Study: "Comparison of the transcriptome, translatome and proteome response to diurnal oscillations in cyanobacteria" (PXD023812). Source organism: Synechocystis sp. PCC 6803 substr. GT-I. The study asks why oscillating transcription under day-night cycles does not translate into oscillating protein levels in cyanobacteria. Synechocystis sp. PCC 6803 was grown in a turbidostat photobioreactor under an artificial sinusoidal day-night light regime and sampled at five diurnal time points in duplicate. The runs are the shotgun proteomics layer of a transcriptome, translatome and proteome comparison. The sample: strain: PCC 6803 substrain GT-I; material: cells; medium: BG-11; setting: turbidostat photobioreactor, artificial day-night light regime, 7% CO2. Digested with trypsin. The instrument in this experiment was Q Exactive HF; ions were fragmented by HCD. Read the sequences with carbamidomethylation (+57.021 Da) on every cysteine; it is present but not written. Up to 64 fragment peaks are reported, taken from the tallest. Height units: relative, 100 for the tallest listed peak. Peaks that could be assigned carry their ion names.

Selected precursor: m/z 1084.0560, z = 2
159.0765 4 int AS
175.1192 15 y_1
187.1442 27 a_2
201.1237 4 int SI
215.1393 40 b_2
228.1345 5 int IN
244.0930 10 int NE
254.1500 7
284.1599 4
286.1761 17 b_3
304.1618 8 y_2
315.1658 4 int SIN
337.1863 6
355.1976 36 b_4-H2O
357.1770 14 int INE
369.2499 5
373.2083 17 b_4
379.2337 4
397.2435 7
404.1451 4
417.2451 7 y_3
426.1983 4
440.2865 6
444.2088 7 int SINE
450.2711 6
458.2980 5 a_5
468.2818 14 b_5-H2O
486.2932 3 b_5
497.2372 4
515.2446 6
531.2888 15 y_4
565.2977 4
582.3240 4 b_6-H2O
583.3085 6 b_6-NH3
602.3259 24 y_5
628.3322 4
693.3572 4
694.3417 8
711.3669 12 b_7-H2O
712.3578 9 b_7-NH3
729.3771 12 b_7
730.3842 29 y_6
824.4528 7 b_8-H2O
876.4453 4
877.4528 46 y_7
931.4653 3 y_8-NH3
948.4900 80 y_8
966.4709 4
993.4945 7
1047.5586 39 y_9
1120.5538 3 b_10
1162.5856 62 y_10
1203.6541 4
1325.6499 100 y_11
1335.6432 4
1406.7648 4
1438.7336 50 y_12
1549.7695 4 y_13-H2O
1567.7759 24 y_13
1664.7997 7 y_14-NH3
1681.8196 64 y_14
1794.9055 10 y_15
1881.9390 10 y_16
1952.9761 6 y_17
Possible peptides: {"TLASINELYDVAFQANLER": "confident"}
Calculated monoisotopic mass: 2166.0957 Da; Precursor error: +0.8 ppm; Bonds covered: 17 of 18; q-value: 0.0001; Source protein: 3-dehydroquinate synthase (aroB, P73997); Position in protein: 79-97; Protein's organism: Synechocystis sp.